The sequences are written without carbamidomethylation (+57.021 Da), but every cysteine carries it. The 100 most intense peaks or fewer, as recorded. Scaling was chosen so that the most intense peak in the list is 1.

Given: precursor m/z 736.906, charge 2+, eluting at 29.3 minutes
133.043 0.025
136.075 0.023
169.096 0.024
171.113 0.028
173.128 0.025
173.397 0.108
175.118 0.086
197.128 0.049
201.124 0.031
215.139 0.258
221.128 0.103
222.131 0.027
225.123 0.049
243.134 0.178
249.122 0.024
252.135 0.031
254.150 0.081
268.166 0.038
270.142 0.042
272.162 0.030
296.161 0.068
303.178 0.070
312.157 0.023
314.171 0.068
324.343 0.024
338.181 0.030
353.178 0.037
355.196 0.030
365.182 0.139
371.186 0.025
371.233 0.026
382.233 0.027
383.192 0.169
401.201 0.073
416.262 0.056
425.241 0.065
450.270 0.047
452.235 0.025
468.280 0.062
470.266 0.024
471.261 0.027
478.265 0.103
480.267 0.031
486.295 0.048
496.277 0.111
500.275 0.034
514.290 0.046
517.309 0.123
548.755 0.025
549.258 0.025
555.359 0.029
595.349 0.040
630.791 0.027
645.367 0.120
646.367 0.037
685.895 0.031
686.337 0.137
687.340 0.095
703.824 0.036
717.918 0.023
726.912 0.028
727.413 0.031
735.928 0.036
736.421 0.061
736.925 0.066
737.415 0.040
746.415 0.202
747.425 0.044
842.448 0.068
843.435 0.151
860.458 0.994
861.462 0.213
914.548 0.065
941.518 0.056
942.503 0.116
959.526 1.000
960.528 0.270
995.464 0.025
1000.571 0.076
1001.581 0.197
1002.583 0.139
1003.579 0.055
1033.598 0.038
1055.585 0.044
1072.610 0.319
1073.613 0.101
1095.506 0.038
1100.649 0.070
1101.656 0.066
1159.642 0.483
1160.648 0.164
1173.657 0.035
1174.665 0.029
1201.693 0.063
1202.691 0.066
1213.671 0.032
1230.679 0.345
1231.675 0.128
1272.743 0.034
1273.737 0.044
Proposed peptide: ELASLVNTQTIQR - 0.99
Mods: none; Molecular formula: C62H109N19O22; Calculated monoisotopic mass: 1471.7995 Da; Matched intensity: 68%; Backbone bonds with an ion: 11 of 12; Organism: Ferrimicrobium acidiphilum; Residues the ladder does not order: E1-L2
Peak assignments: y1+ at 175.12 | y2+ at 303.18 | y3+ at 416.26 | y4+ at 517.31 | y5+ at 645.37 | y6+ at 746.42 | y7+ at 860.46 | y8+ at 959.53 | y8++ at 480.27 | y9+ at 1072.61 | y10+ at 1159.64 | y11+ at 1230.68 | b2+ at 243.13 | b3+ at 314.17 | b4+ at 401.20 | b5+ at 514.29 | y7-H2O+ at 842.45 | y7-NH3+ at 843.44 | y8-H2O+ at 941.52 | y8-NH3+ at 942.50 | y8-H2O++ at 471.26 | y9-NH3+ at 1055.59 | b2-H2O+ at 225.12 | b3-H2O+ at 296.16 | b4-H2O+ at 383.19 | b5-H2O+ at 496.28 | b6-H2O+ at 595.35 | a2+ at 215.14 | a5+ at 486.30 | int SL-CO at 173.13 | int SL at 201.12 | int LAS-H2O at 254.15 | int LAS at 272.16 | y5+ iso1 at 646.37 | y6+ iso1 at 747.43 | y7+ iso1 at 861.46 | y8+ iso1 at 960.53 | y9+ iso1 at 1073.61 | y10+ iso1 at 1160.65 | y11+ iso1 at 1231.68

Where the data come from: The biological source of the sample is Ferrimicrobium acidiphilum DSM 19497. Conditions of this sample: run type: fraction series; strain: DSM 19497; material: cells; fraction: basic reverse phase fraction 10. The proteins underwent trypsin digestion. The measurements used Orbitrap Fusion as the mass spectrometer and HCD for fragmentation.